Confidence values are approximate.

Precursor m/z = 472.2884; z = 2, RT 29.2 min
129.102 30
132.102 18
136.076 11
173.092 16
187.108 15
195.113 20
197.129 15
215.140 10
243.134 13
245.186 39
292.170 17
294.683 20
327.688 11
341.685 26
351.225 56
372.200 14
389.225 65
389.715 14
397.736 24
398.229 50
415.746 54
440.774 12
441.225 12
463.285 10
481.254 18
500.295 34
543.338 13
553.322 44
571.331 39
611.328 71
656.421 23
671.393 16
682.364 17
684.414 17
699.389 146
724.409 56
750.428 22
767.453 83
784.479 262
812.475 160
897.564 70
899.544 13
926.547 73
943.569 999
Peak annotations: y1 (132.102), y2 (245.186), b3 (372.200), b4 (500.295), b5 (571.331), b6 (699.389), b7 (812.475), b5-H2O (553.322), b6-NH3 (682.364), b6-NH3++ (341.685), b7-H2O++ (397.736), b7-NH3++ (398.229), a5 (543.338), a6 (671.393), a7 (784.479), precursor-H2O++ (463.285), precursor (943.569)
Leading candidate: TRNKAQLL (almost certain)
Mods: none
Formula: C40H74N14O12
Intensity explained: 70%
Bonds covered: 5 of 7
Organism: Homo sapiens
Order not fixed by the main ion series: T1-N3

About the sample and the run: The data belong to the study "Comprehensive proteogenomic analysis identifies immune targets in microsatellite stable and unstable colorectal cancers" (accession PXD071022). The analysed material came from Homo sapiens. The analysis was done without digesting the sample with a protease. MS/MS acquired on Orbitrap Ascend.